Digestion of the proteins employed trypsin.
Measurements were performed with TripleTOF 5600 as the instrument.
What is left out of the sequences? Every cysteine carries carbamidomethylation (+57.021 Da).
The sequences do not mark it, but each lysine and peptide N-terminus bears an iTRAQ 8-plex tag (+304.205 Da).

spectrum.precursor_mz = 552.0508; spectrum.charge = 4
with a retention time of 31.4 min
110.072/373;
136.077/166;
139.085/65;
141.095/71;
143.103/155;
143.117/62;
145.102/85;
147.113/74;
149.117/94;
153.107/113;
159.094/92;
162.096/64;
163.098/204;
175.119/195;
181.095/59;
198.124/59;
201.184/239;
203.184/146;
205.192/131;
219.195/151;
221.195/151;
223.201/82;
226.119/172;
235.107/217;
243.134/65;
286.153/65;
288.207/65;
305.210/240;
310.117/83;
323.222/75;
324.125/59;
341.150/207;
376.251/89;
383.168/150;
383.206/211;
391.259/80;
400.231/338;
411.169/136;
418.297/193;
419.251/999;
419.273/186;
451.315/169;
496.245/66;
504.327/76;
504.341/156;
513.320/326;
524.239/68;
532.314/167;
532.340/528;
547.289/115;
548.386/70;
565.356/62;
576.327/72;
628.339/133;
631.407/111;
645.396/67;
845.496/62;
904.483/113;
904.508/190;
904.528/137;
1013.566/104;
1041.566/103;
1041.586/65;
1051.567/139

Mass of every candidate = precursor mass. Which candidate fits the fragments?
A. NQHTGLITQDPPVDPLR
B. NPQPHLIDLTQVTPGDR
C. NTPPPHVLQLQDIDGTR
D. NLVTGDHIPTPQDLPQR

NLVTGDHIPTPQDLPQR, listed as D.

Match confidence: confident, 99%
Interpreted peaks: [(419.251, "b1"), (532.340, "b2"), (110.072, "imm(H)"), (400.231, "y3"), (513.320, "y4"), (383.206, "y3-NH3"), (175.119, "y1"), (904.508, "b6"), (226.119, "int. PQ"), (504.341, "a2"), (1051.567, "y9"), (628.339, "y5"), (631.407, "b3"), (1013.566, "a7"), (1041.566, "b7"), (310.117, "int. GDH"), (391.259, "a1"), (286.153, "y2-NH3"), (198.124, "int. PQ-CO")]